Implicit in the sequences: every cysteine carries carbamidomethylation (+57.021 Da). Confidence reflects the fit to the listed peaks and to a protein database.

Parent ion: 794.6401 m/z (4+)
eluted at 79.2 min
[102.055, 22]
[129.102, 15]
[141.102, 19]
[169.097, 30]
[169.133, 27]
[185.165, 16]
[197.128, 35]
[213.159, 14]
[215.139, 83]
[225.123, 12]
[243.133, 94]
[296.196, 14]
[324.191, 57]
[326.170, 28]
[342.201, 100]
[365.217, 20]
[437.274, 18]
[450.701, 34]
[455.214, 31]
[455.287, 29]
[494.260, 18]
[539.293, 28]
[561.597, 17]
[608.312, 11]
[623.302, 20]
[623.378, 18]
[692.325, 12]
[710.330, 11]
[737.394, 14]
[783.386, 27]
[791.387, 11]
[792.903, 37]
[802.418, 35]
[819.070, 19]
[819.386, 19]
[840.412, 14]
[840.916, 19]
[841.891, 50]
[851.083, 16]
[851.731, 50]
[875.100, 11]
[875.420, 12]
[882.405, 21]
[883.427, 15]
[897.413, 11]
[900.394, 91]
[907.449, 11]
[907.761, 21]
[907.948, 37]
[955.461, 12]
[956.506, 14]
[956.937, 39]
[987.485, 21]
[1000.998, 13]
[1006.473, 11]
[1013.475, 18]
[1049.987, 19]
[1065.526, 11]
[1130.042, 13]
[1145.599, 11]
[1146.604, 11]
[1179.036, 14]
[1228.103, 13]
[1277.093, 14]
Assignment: EIVLPAPVEESVTEPEAEKEVPPS[Phospho]PTHGK
Assignment confidence: very likely, 95%
Other candidates: none close
Error: -1.9 ppm; Share of listed intensity explained: 81%; Backbone bonds with an ion: 12 of 28; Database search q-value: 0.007; Species: Marchantia polymorpha; Observed mass: 3174.531 Da; Residues the ladder does not order: E1-I2, P5-A6, T13-E14, P15-V21, P22-S24, P25-K29
Fragment assignments:
- 102.055: a1
- 129.102: y1-H2O
- 141.102: internal PA-CO
- 169.097: internal PA
- 169.133: internal PV-CO
- 185.165: internal IV-CO
- 197.128: internal PV
- 213.159: internal IV
- 215.139: a2
- 225.123: b2-H2O
- 243.133: b2
- 324.191: b3-H2O
- 326.170: internal PVE
- 342.201: b3
- 365.217: internal PAPV
- 437.274: b4-H2O
- 450.701: y8++
- 455.214: internal PVEE
- 455.287: b4
- 494.260: internal PAPVE
- 539.293: y5
- 561.597: y15+++
- 608.312: y6-H3PO4
- 623.302: internal PAPVEE
- 623.378: b6
- 792.903: y15-H3PO4++
- 802.418: y8-H3PO4
- 819.386: y22+++
- 841.891: y15++
- 851.731: y23+++
- 897.413: y16-H2O++
- 900.394: y8
- 907.761: y25+++
- 907.948: y17-H3PO4++
- 956.937: y17++
- 1000.998: y19-H3PO4++
- 1006.473: y18++
- 1049.987: y19++
- 1065.526: y20-H3PO4++
- 1130.042: y21-H3PO4++
- 1146.604: b11-H2O
- 1179.036: y21++
- 1228.103: y23-H3PO4++
- 1277.093: y23++

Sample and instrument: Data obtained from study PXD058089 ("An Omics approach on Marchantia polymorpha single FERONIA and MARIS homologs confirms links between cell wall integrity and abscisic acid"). Material from Marchantia polymorpha was analysed. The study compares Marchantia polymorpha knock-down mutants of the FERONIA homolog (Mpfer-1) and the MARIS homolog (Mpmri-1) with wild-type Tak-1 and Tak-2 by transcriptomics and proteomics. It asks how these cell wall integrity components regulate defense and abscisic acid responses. The peptides come from proteins digested with trypsin. The instrument was Q Exactive Plus, and the fragmentation method was HCD.